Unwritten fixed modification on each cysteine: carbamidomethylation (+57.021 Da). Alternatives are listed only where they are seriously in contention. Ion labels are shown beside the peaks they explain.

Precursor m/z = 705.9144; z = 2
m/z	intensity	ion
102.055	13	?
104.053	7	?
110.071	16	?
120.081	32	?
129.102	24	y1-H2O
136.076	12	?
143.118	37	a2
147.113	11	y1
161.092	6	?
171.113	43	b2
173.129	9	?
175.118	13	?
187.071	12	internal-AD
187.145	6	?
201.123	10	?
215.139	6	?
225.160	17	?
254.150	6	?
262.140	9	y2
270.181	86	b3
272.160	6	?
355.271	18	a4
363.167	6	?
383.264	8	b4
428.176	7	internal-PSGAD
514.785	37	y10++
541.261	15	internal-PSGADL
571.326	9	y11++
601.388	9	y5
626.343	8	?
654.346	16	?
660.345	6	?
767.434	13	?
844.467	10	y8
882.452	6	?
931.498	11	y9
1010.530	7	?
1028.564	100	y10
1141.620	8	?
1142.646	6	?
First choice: IGVLPSGADLIIDK
Certainty: high
Modifications: none
Monoisotopic mass: 1409.8130 Da
Mass error: +0.9 ppm
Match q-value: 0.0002

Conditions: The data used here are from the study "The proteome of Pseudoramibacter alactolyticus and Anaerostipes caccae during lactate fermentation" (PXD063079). The study's record names Anaerostipes caccae and Pseudoramibacter alactolyticus. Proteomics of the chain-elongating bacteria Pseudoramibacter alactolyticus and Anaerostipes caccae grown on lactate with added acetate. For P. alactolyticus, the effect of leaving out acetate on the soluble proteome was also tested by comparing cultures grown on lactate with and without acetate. The digestion used trypsin. Instrument and fragmentation method: Q Exactive, HCD.